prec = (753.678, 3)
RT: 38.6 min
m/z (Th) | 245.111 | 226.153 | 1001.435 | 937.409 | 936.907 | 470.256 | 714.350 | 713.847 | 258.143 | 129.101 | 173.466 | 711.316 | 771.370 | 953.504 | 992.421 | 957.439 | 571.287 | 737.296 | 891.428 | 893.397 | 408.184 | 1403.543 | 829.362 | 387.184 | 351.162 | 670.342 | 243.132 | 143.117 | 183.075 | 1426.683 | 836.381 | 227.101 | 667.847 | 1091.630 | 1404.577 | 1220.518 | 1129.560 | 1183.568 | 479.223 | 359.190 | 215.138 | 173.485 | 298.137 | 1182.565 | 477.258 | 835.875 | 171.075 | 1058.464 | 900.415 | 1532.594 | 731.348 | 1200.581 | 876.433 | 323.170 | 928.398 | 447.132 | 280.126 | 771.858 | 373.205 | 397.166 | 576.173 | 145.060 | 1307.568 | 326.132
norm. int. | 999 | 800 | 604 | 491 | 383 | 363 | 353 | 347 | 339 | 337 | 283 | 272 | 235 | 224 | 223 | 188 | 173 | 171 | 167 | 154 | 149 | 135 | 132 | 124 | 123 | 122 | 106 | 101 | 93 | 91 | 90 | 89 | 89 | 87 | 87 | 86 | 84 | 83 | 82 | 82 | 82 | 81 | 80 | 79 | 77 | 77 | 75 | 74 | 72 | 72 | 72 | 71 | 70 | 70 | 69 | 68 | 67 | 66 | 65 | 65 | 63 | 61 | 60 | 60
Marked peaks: 145.06 b2+, 215.14 int. IE-CO, 226.15 int. PK, 227.10 y2-H2O+, 243.13 int. IE, 245.11 y2+, 258.14 b3+, 280.13 int. PEA-H2O, 298.14 int. PEA, 359.19 a4+, 373.21 y3+, 387.18 b4+, 447.13 int. SDED, 470.26 y4+, 670.34 y6+, 713.85 y13++, 714.35 y13++ 13C, 771.37 y14++, 835.88 y15++, 836.38 y15++ 13C, 893.40 y16++, 900.42 y8+, 928.40 y17-NH3++, 936.91 y17++, 937.41 y17++ 13C, 992.42 y18-H2O++, 1001.44 y18++, 1129.56 y10+, 1183.57 y11-NH3+, 1200.58 y11+, 1426.68 y13+
Top candidate: SGIESDEDPEAKTETAEPKPE - high, 99%
Monoisotopic mass: 2258.0074 Da
Share of listed intensity explained: 63%
From protein: Myosin-9 (ROHU_007239, A0A498MEV5)
Position in protein: 1440-1460
Order not shown by the fragments: S1-G2, P9-E10, K12-T13, E14-T15, A16-E17, P20-E21

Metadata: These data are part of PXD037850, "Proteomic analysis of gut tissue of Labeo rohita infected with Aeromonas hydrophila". The sample was prepared from Labeo rohita. Proteomic comparison of intestine tissue of Labeo rohita (rohu) infected with Aeromonas hydrophila versus PBS-injected controls, sampled 48 hours after challenge. Label-free discovery proteomics on four pooled samples per group, with targeted SRM validation. Sample conditions: material: intestine tissue; treatment: vehicle (PBS injection); time: 48 hours post infection. The protease used was trypsin. Measured on Orbitrap Fusion (HCD).